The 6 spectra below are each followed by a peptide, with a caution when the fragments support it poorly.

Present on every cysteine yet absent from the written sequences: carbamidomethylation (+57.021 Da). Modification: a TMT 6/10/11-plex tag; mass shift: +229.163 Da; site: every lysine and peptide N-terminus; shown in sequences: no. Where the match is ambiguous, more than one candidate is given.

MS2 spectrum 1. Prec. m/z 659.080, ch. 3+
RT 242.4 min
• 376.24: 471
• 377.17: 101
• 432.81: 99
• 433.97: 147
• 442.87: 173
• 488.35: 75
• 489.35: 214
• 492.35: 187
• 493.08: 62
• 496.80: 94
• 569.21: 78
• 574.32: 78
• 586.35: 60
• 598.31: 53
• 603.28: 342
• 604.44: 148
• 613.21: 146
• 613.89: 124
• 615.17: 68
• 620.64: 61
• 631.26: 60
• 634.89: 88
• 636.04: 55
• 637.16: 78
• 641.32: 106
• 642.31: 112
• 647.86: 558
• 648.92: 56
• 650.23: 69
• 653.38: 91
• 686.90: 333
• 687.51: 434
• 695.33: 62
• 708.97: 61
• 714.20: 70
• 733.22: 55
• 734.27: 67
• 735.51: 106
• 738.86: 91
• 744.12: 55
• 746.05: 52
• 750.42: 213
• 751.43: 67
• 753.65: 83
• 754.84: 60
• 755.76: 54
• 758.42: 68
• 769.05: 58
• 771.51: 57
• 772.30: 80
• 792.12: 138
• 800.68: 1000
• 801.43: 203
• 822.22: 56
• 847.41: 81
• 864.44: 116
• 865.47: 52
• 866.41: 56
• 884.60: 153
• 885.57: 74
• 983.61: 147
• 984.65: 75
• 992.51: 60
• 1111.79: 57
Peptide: LLLTTIVQNFNLK
Certainty: 0.99
Mods: only the fixed ones | Bond coverage: 8 of 12 | Precursor neutral mass: 1974.218 Da | Specificity: one end was not made by the enzyme
Matched peaks:
• 376.24: 471 y1
• 377.17: 101 y1 iso1
• 432.81: 99 y5(2+)
• 433.97: 147 b6-H2O(2+)
• 442.87: 173 b6(2+)
• 488.35: 75 ?
• 489.35: 214 y2
• 492.35: 187 b7(2+)
• 493.08: 62 ?
• 496.80: 94 y6(2+)
• 569.21: 78 ?
• 574.32: 78 ?
• 586.35: 60 y3-NH3
• 598.31: 53 ?
• 603.28: 342 y3
• 604.44: 148 y3 iso1
• 613.21: 146 b9(2+)
• 613.89: 124 ?
• 615.17: 68 ?
• 620.64: 61 ?
• 631.26: 60 ?
• 634.89: 88 ?
• 636.04: 55 ?
• 637.16: 78 ?
• 641.32: 106 ?
• 642.31: 112 ?
• 647.86: 558 ?
• 648.92: 56 ?
• 650.23: 69 ?
• 653.38: 91 ?
• 686.90: 333 b10(2+)
• 687.51: 434 ?
• 695.33: 62 ?
• 708.97: 61 ?
• 714.20: 70 ?
• 733.22: 55 ?
• 734.27: 67 ?
• 735.51: 106 ?
• 738.86: 91 ?
• 744.12: 55 ?
• 746.05: 52 ?
• 750.42: 213 y4
• 751.43: 67 ?
• 753.65: 83 ?
• 754.84: 60 ?
• 755.76: 54 ?
• 758.42: 68 ?
• 769.05: 58 ?
• 771.51: 57 b5
• 772.30: 80 ?
• 792.12: 138 ?
• 800.68: 1000 b12(2+)
• 801.43: 203 ?
• 822.22: 56 ?
• 847.41: 81 y5-NH3
• 864.44: 116 y5
• 865.47: 52 y5 iso1
• 866.41: 56 ?
• 884.60: 153 b6
• 885.57: 74 b6 iso1
• 983.61: 147 b7
• 984.65: 75 b7 iso1
• 992.51: 60 y6
• 1111.79: 57 b8

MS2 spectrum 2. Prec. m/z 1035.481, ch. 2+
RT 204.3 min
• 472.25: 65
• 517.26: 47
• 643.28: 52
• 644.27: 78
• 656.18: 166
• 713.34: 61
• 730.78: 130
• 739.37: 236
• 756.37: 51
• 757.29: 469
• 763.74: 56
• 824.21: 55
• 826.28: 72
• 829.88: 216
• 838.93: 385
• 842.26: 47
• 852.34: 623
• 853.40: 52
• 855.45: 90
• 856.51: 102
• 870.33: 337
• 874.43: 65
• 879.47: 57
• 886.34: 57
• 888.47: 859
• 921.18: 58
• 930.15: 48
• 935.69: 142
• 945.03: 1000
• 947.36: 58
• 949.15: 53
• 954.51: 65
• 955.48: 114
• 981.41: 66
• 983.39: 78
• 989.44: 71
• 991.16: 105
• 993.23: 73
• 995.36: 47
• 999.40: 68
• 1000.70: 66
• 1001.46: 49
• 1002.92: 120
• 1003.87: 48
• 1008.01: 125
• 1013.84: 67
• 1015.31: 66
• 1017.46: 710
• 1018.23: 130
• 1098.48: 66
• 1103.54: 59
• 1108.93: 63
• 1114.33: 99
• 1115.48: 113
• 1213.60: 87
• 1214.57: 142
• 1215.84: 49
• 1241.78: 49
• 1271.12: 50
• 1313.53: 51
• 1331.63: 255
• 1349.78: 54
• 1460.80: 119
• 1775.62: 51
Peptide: LENEGSDEDIETDVLY
Certainty: 0.90
Mods: only the fixed ones | Bond coverage: 5 of 15 | Precursor neutral mass: 2068.947 Da | Specificity: one end was not made by the enzyme
Matched peaks:
• 472.25: 65 b2
• 517.26: 47 ?
• 643.28: 52 ?
• 644.27: 78 ?
• 656.18: 166 ?
• 713.34: 61 ?
• 730.78: 130 ?
• 739.37: 236 y6
• 756.37: 51 ?
• 757.29: 469 ?
• 763.74: 56 ?
• 824.21: 55 ?
• 826.28: 72 ?
• 829.88: 216 ?
• 838.93: 385 ?
• 842.26: 47 b6-NH3
• 852.34: 623 y7
• 853.40: 52 y7 iso1
• 855.45: 90 ?
• 856.51: 102 ?
• 870.33: 337 ?
• 874.43: 65 ?
• 879.47: 57 ?
• 886.34: 57 ?
• 888.47: 859 ?
• 921.18: 58 ?
• 930.15: 48 ?
• 935.69: 142 ?
• 945.03: 1000 ?
• 947.36: 58 ?
• 949.15: 53 ?
• 954.51: 65 ?
• 955.48: 114 ?
• 981.41: 66 ?
• 983.39: 78 ?
• 989.44: 71 ?
• 991.16: 105 ?
• 993.23: 73 ?
• 995.36: 47 ?
• 999.40: 68 ?
• 1000.70: 66 ?
• 1001.46: 49 ?
• 1002.92: 120 ?
• 1003.87: 48 ?
• 1008.01: 125 ?
• 1013.84: 67 ?
• 1015.31: 66 ?
• 1017.46: 710 ?
• 1018.23: 130 ?
• 1098.48: 66 ?
• 1103.54: 59 b8
• 1108.93: 63 ?
• 1114.33: 99 ?
• 1115.48: 113 ?
• 1213.60: 87 ?
• 1214.57: 142 ?
• 1215.84: 49 ?
• 1241.78: 49 ?
• 1271.12: 50 ?
• 1313.53: 51 b10-H2O
• 1331.63: 255 b10
• 1349.78: 54 ?
• 1460.80: 119 b11
• 1775.62: 51 ?

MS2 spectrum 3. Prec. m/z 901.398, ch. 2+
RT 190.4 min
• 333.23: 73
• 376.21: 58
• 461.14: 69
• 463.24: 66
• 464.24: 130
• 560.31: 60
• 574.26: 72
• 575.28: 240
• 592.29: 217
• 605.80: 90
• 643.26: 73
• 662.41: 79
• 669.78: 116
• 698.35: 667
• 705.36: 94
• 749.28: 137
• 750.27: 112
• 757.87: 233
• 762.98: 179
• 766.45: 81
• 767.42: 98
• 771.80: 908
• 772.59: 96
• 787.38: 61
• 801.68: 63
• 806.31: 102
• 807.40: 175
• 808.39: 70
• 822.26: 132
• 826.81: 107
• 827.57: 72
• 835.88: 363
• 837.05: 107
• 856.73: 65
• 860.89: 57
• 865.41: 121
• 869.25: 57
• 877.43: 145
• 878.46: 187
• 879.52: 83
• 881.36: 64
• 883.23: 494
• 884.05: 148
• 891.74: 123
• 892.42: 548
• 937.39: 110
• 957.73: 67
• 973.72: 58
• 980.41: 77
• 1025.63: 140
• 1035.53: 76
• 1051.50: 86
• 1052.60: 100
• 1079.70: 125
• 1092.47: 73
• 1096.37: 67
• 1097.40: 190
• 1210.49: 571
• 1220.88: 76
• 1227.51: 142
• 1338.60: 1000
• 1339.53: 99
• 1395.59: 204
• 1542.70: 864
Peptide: ESESCDCLQGFQL
Certainty: 0.75
Alternative assignments: ESESCDCLQGFQI (confidence 0.25)
Precursor neutral mass: 1800.781 Da
Matched peaks, taking the likeliest candidate:
• 333.23: 73 ?
• 376.21: 58 ?
• 461.14: 69 ?
• 463.24: 66 ?
• 464.24: 130 y4
• 560.31: 60 ?
• 574.26: 72 y5-H2O
• 575.28: 240 b3
• 592.29: 217 y5
• 605.80: 90 ?
• 643.26: 73 ?
• 662.41: 79 b4
• 669.78: 116 ?
• 698.35: 667 ?
• 705.36: 94 y6
• 749.28: 137 ?
• 750.27: 112 ?
• 757.87: 233 ?
• 762.98: 179 ?
• 766.45: 81 ?
• 767.42: 98 ?
• 771.80: 908 ?
• 772.59: 96 ?
• 787.38: 61 ?
• 801.68: 63 ?
• 806.31: 102 ?
• 807.40: 175 ?
• 808.39: 70 ?
• 822.26: 132 b5
• 826.81: 107 ?
• 827.57: 72 ?
• 835.88: 363 ?
• 837.05: 107 ?
• 856.73: 65 ?
• 860.89: 57 ?
• 865.41: 121 y7
• 869.25: 57 ?
• 877.43: 145 ?
• 878.46: 187 ?
• 879.52: 83 ?
• 881.36: 64 ?
• 883.23: 494 ?
• 884.05: 148 ?
• 891.74: 123 ?
• 892.42: 548 p-H2O(2+)
• 937.39: 110 b6
• 957.73: 67 ?
• 973.72: 58 ?
• 980.41: 77 y8
• 1025.63: 140 ?
• 1035.53: 76 ?
• 1051.50: 86 ?
• 1052.60: 100 ?
• 1079.70: 125 ?
• 1092.47: 73 ?
• 1096.37: 67 ?
• 1097.40: 190 b7
• 1210.49: 571 b8
• 1220.88: 76 ?
• 1227.51: 142 y10
• 1338.60: 1000 b9
• 1339.53: 99 ?
• 1395.59: 204 b10
• 1542.70: 864 b11

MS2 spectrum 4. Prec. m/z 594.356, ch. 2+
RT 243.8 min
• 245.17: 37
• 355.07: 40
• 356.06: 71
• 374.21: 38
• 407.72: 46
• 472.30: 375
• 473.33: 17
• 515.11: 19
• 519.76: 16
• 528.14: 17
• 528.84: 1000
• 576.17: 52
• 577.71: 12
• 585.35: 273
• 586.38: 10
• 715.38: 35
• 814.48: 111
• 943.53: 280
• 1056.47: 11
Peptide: ADVSLVELL
Certainty: 0.99
Mods: only the fixed ones | Bond coverage: 3 of 8 | Precursor neutral mass: 1186.697 Da | Specificity: one end was not made by the enzyme
Matched peaks:
• 245.17: 37 y2
• 355.07: 40 ?
• 356.06: 71 y3-H2O
• 374.21: 38 y3
• 407.72: 46 ?
• 472.30: 375 ?
• 473.33: 17 ?
• 515.11: 19 ?
• 519.76: 16 ?
• 528.14: 17 ?
• 528.84: 1000 ?
• 576.17: 52 ?
• 577.71: 12 ?
• 585.35: 273 p-H2O(2+)
• 586.38: 10 ?
• 715.38: 35 b5
• 814.48: 111 b6
• 943.53: 280 b7
• 1056.47: 11 ?

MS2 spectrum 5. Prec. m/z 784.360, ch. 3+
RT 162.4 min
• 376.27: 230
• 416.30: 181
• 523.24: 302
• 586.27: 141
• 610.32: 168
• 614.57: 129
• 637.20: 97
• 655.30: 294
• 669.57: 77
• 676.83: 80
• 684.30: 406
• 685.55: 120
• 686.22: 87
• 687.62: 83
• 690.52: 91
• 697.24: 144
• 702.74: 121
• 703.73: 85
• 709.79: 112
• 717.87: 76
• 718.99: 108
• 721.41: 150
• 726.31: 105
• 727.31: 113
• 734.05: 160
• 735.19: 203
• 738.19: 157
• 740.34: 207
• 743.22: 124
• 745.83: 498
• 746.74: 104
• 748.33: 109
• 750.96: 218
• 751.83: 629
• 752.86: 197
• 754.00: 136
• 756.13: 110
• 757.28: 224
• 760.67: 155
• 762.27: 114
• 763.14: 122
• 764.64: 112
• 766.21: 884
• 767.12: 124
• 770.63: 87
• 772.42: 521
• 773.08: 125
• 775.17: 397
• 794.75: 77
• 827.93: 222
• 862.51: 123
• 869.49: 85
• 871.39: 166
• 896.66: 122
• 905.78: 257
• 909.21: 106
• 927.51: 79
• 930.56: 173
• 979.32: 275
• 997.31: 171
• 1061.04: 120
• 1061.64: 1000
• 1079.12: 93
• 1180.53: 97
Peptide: SVPTIDS[Phospho]GNEDDDSSFK
Certainty: 0.90
Mods: phosphorylation on S7 | Bond coverage: 11 of 16 | Precursor neutral mass: 2350.058 Da
Matched peaks:
• 376.27: 230 y1
• 416.30: 181 b2
• 523.24: 302 y2
• 586.27: 141 y8(2+) or a4
• 610.32: 168 y3
• 614.57: 129 ?
• 637.20: 97 ?
• 655.30: 294 b10(2+)
• 669.57: 77 ?
• 676.83: 80 ?
• 684.30: 406 ?
• 685.55: 120 ?
• 686.22: 87 ?
• 687.62: 83 ?
• 690.52: 91 ?
• 697.24: 144 y4
• 702.74: 121 ?
• 703.73: 85 ?
• 709.79: 112 ?
• 717.87: 76 ?
• 718.99: 108 ?
• 721.41: 150 b12-H3PO4(2+)
• 726.31: 105 ?
• 727.31: 113 b5
• 734.05: 160 ?
• 735.19: 203 ?
• 738.19: 157 ?
• 740.34: 207 ?
• 743.22: 124 ?
• 745.83: 498 ?
• 746.74: 104 ?
• 748.33: 109 ?
• 750.96: 218 ?
• 751.83: 629 p-H3PO4(3+)
• 752.86: 197 ?
• 754.00: 136 ?
• 756.13: 110 ?
• 757.28: 224 ?
• 760.67: 155 ?
• 762.27: 114 ?
• 763.14: 122 ?
• 764.64: 112 ?
• 766.21: 884 ?
• 767.12: 124 ?
• 770.63: 87 b12(2+)
• 772.42: 521 ?
• 773.08: 125 ?
• 775.17: 397 ?
• 794.75: 77 ?
• 827.93: 222 b13(2+)
• 862.51: 123 b14-H2O(2+)
• 869.49: 85 y13(2+)
• 871.39: 166 ?
• 896.66: 122 ?
• 905.78: 257 ?
• 909.21: 106 ?
• 927.51: 79 y6
• 930.56: 173 ?
• 979.32: 275 ?
• 997.31: 171 ?
• 1061.04: 120 ?
• 1061.64: 1000 ?
• 1079.12: 93 ?
• 1180.53: 97 b9

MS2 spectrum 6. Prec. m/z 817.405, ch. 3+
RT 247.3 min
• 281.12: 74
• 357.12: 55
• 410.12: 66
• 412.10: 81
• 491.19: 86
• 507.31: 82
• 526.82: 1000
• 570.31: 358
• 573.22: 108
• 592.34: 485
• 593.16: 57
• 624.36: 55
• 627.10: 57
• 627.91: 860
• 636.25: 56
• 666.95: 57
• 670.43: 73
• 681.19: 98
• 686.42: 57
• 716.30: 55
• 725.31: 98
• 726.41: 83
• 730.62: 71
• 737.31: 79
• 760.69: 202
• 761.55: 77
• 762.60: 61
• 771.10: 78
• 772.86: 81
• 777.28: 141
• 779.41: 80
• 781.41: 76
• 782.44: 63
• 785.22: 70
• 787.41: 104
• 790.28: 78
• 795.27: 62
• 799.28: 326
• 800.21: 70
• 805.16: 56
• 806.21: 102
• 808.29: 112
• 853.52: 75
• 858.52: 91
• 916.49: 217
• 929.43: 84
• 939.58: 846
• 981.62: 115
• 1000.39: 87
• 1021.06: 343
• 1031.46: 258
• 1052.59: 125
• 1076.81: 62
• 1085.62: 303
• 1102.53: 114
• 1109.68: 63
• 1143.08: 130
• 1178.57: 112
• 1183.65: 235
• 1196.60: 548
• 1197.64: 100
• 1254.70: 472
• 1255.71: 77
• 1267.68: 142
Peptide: LAGVPDAQAMAPVADQLYEDF
Certainty: 0.99
Mods: only the fixed ones | Bond coverage: 13 of 20 | Protein: Haloacid dehalogenase-like hydrolase domain-containing protein 3 (Hdhd3, A6J7V3) | Precursor neutral mass: 2449.193 Da | Specificity: one end was not made by the enzyme
Matched peaks:
• 281.12: 74 y2
• 357.12: 55 ?
• 410.12: 66 y3
• 412.10: 81 ?
• 491.19: 86 ?
• 507.31: 82 ?
• 526.82: 1000 b9(2+)
• 570.31: 358 b4
• 573.22: 108 y4
• 592.34: 485 b10(2+)
• 593.16: 57 ?
• 624.36: 55 ?
• 627.10: 57 ?
• 627.91: 860 b11(2+)
• 636.25: 56 ?
• 666.95: 57 ?
• 670.43: 73 ?
• 681.19: 98 ?
• 686.42: 57 y5
• 716.30: 55 ?
• 725.31: 98 ?
• 726.41: 83 ?
• 730.62: 71 ?
• 737.31: 79 ?
• 760.69: 202 ?
• 761.55: 77 ?
• 762.60: 61 ?
• 771.10: 78 ?
• 772.86: 81 ?
• 777.28: 141 ?
• 779.41: 80 ?
• 781.41: 76 ?
• 782.44: 63 ?
• 785.22: 70 ?
• 787.41: 104 ?
• 790.28: 78 ?
• 795.27: 62 ?
• 799.28: 326 ?
• 800.21: 70 ?
• 805.16: 56 ?
• 806.21: 102 ?
• 808.29: 112 ?
• 853.52: 75 b7
• 858.52: 91 ?
• 916.49: 217 ?
• 929.43: 84 y7
• 939.58: 846 b17(2+)
• 981.62: 115 b8
• 1000.39: 87 y8
• 1021.06: 343 b18(2+)
• 1031.46: 258 ?
• 1052.59: 125 b9
• 1076.81: 62 ?
• 1085.62: 303 b19(2+)
• 1102.53: 114 ?
• 1109.68: 63 ?
• 1143.08: 130 b20(2+)
• 1178.57: 112 y10-H2O
• 1183.65: 235 b10
• 1196.60: 548 y10
• 1197.64: 100 y10 iso1
• 1254.70: 472 b11
• 1255.71: 77 b11 iso1
• 1267.68: 142 y11

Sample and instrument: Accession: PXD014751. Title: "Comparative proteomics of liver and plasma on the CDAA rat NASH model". The sample comes from Rattus norvegicus. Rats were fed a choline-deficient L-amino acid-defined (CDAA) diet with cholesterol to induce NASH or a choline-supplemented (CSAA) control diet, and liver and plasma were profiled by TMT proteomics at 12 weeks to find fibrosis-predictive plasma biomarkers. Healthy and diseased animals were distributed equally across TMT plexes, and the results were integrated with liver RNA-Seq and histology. Proteins were proteolysed with trypsin. Fragment spectra were generated by CID and measured on Orbitrap Fusion Lumos. Expect fragment mass errors of up to 0.5 m/z.